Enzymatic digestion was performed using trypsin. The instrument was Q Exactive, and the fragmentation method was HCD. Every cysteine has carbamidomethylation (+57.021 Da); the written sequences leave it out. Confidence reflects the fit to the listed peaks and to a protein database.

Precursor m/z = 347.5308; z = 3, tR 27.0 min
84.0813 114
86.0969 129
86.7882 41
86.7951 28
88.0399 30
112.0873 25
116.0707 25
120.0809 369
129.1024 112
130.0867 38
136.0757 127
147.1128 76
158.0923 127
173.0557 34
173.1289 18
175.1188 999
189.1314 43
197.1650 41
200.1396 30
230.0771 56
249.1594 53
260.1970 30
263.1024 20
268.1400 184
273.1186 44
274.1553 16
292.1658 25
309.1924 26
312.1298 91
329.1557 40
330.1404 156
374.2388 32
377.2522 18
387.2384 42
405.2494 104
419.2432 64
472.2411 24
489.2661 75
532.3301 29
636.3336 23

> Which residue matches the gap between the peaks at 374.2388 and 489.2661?
The gap is 115.0273, which matches aspartate (D), residue mass 115.0269.

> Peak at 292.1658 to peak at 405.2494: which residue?
For a gap of 113.0836, the match is leucine or isoleucine (L/I), with residue mass 113.0841.

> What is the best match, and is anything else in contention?
KYIFDNIK
Confidence: 0.99

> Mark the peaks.
84.0813 [imm. K-NH3] | 86.0969 [imm. L/I] | 88.0399 [imm. D] | 120.0809 [imm. F] | 129.1024 [y1-H2O] | 130.0867 [y1-NH3] | 136.0757 [imm. Y] | 147.1128 [y1] | 260.1970 [y2] | 274.1553 [b2-H2O] | 292.1658 [b2] | 374.2388 [y3] | 377.2522 [a3] | 387.2384 [b3-H2O] | 405.2494 [b3] | 472.2411 [y4-NH3] | 489.2661 [y4] | 636.3336 [y5]

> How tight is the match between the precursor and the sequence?
The computed m/z is 347.5307; the error is therefore +0.3 ppm.

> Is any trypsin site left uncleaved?
1, after K1.

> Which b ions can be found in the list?
b2 and b3.

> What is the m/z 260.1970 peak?
m/z 260.1970 is assigned as y2, that is, the last 2 residues (IK), charge 1+.